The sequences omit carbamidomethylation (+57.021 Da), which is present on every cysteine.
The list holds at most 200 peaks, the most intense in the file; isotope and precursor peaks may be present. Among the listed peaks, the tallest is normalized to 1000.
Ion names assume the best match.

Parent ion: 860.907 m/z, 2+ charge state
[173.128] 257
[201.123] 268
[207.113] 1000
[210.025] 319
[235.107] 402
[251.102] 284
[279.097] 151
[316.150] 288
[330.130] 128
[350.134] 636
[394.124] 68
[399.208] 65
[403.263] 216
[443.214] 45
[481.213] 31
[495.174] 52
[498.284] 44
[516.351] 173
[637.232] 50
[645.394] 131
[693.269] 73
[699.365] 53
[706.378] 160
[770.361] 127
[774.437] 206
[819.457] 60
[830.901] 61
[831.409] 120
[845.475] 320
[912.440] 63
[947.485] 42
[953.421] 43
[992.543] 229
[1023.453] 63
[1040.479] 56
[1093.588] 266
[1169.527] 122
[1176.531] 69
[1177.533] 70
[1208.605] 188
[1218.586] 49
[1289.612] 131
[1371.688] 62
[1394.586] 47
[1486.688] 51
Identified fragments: {"207.113": "a2", "235.107": "b2", "251.102": "internal DY-CO", "279.097": "internal DY", "330.130": "internal AEE", "350.134": "b3", "394.124": "internal DYD", "403.263": "y3", "443.214": "internal AEEL", "495.174": "internal DYDT", "516.351": "y4", "645.394": "y5", "774.437": "y6", "845.475": "y7", "992.543": "y8", "1093.588": "y9", "1208.605": "y10", "1371.688": "y11", "1486.688": "y12"}
Likeliest peptide: SFDYDTFAEELKQK
Confidence: 99%
Molecular formula: C78H113N17O27
Explained intensity: 63%
Backbone bonds with an ion: 10 of 13
Neutral mass: 1719.799 Da
Order not fixed by the main ion series: S1-F2, K12-K14

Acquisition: Sample from Salmo salar. Sample details: material: blood plasma. The digesting enzyme was trypsin. Instrument = Q Exactive.